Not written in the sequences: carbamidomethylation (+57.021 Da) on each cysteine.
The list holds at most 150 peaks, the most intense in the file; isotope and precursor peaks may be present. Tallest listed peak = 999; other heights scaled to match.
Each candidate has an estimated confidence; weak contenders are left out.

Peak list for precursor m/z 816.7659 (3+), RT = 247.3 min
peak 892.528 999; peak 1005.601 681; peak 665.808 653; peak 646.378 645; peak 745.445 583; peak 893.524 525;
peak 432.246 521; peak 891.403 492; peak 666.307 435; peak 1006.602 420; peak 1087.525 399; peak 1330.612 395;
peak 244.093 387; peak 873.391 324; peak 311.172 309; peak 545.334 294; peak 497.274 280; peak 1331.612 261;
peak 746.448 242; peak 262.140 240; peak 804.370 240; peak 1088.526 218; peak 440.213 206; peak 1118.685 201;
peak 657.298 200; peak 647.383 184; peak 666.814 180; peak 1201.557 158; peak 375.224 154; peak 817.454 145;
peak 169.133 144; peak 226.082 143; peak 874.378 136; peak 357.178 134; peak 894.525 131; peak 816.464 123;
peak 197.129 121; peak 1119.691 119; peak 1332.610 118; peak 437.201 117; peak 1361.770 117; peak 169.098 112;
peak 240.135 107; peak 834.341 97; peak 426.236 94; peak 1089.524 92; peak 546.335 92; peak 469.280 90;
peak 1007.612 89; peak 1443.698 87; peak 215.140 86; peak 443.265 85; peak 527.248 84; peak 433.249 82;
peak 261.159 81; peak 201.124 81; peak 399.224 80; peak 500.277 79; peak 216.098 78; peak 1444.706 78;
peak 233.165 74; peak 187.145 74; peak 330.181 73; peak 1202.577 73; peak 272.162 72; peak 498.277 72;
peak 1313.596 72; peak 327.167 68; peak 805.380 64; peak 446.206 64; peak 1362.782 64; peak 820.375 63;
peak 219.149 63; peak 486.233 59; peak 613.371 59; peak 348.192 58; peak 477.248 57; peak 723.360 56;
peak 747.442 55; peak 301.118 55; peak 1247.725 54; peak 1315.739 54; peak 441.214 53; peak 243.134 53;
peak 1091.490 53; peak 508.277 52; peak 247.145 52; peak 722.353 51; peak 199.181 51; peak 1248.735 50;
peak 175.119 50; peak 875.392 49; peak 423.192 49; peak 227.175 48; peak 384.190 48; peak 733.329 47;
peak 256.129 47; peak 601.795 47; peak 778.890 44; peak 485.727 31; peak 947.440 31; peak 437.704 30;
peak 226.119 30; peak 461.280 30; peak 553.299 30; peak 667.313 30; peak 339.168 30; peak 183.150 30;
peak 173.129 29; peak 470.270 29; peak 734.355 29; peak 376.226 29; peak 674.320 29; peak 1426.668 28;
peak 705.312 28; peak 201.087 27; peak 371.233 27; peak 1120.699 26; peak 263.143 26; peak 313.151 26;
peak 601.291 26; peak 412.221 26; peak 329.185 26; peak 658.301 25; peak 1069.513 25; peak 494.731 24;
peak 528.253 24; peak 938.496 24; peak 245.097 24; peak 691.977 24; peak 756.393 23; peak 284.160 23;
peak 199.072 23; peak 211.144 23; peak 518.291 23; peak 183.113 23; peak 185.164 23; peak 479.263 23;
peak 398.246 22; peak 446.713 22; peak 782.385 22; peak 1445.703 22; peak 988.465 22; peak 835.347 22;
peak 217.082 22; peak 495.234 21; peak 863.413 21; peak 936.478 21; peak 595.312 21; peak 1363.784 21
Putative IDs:
  APASGICFSPVNELLFVTIGLDK: 0.85
  PAASGICFSPVNELLFVTIGLDK: 0.10
Two adjacent residues could be the other way round.
Mods: only the fixed ones
Molecular formula: C112H178N26O33S
Theoretical neutral mass: 2447.2770 Da
Bond coverage: 19 of 22
Protein: Protein NEDD1 (NEDD1, Q8NHV4)
Location: 207-229
Observed mass: 2447.276 Da
Fragment ions (top candidate): 169.098 b2; 169.133 PV-CO internal; 173.129 VT-CO internal; 183.113 VT-H2O internal; 187.145 TI-CO internal; 197.129 PV internal; 199.181 LL-CO internal; 201.124 VT internal; 215.140 TI internal; 216.098 ASG internal; 219.149 FV-CO internal; 226.082 NE-H2O internal; 227.175 LL internal; 233.165 LF-CO internal; 240.135 b3; 243.134 EL internal; 244.093 NE internal; 245.097 NE internal iso1; 247.145 FV internal; 256.129 PAS internal; 261.159 LF internal; 262.140 y2; 263.143 y2 iso1; 272.162 TIG internal; 284.160 SPV internal; 311.172 PVN internal; 313.151 PASG internal; 327.167 b4; 329.185 ASGI internal; 330.181 FVT-H2O internal; 339.168 NEL-H2O internal; 348.192 FVT internal; 357.178 NEL internal; 375.224 y3; 376.226 y3 iso1; 384.190 b5; 399.224 IGLD internal; 426.236 PASGI internal; 432.246 y4; 433.249 y4 iso1; 440.213 PVNE internal; 441.214 PVNE internal iso1; 461.280 LFVT internal; 469.280 a6; 479.263 b6-H2O; 497.274 b6; 498.277 b6 iso1; 545.334 y5; 546.335 y5 iso1; 553.299 PVNEL internal; 646.378 y6; 647.383 y6 iso1; 657.298 b7; 658.301 b7 iso1; 745.445 y7; 746.448 y7 iso1; 804.370 b8; 805.380 b8 iso1; 863.413 a9; 873.391 b9-H2O; 891.403 b9; 988.465 b10; 1005.601 y9; 1006.602 y9 iso1; 1007.612 y9 iso2; 1069.513 b11-H2O; 1087.525 b11; 1088.526 b11 iso1; 1089.524 b11 iso2; 1118.685 y10; 1119.691 y10 iso1; 1120.699 y10 iso2; 1247.725 y11; 1248.735 y11 iso1; 1313.596 b13-NH3; 1330.612 b13; 1331.612 b13 iso1; 1332.610 b13 iso2; 1361.770 y12; 1362.782 y12 iso1; 1363.784 y12 iso2; 1426.668 b14-NH3; 1443.698 b14; 1444.706 b14 iso1; 1445.703 b14 iso2

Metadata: Species sampled: Homo sapiens. Peptides were generated by digestion with trypsin. Fragmentation by HCD.